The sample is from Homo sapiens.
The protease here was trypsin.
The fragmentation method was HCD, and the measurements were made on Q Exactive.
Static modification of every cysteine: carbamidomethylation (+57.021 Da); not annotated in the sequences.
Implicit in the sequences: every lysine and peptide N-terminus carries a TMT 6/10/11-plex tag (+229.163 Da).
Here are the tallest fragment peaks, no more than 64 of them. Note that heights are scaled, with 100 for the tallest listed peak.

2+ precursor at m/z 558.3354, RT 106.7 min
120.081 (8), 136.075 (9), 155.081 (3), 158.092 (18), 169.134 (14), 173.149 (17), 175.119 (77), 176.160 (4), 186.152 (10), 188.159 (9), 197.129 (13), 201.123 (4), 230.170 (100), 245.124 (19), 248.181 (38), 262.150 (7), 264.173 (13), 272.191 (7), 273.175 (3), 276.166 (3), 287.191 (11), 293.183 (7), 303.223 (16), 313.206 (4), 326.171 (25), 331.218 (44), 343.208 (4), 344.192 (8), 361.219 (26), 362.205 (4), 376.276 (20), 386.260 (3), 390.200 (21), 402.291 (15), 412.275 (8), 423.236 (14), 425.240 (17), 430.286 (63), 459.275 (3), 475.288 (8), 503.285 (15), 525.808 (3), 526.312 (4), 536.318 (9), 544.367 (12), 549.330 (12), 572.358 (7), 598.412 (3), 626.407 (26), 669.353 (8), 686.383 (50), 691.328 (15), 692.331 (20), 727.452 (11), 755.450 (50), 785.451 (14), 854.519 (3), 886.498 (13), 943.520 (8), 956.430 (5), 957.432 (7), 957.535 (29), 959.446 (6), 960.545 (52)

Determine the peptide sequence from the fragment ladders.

Converting the precursor at m/z 558.3354 (2+) to neutral mass gives 1114.656 Da.

y ions, from the C-terminus, starting at water plus a proton (19.018):
y1 175.119: +156.101 = R
y2 262.150: +87.031 = S
y3 361.219: +99.069 = V
y 686.383: +325.164 = an unread stretch
y 785.451: +99.068 = V
From the final y ion to the full peptide (MH+): 330.21 = T with the terminal +229.16

In the b series, reading runs from the N-terminus and begins at a proton (1.007):
b1 331.218: +330.211 = T with the terminal +229.16
b2 430.286: +99.068 = V
b4 626.407: +196.121 = a gap that could be P + V
b5 755.450: +129.043 = E
b6 854.519: +99.069 = V
Last b -> MH+ - H2O (whole peptide): 243.13 = a gap that could be R + S

Result: TV[gap 196.121]EVSR, incomplete where a mass is shown.

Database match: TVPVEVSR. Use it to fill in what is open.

PV accounts for the 196.121 gap (calc. 196.121).
Whole peptide: calculated 1114.655 Da, measured 1114.656.

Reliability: confident
Fragment assignments:
m/z 158.092: y1-NH3
m/z 169.134: int VP-CO
m/z 175.119: y1
m/z 197.129: int VP
m/z 230.170: intact tag
m/z 245.124: y2-NH3
m/z 262.150: y2
m/z 303.223: a1
m/z 326.171: int PVE
m/z 331.218: b1
m/z 343.208: y3-H2O
m/z 344.192: y3-NH3
m/z 361.219: y3
m/z 402.291: a2
m/z 412.275: b2-H2O
m/z 425.240: int VPVE
m/z 430.286: b2
m/z 549.330: prec-H2O²⁺
m/z 598.412: a4
m/z 626.407: b4
m/z 669.353: y6-NH3
m/z 686.383: y6
m/z 727.452: a5
m/z 755.450: b5
m/z 785.451: y7
m/z 854.519: b6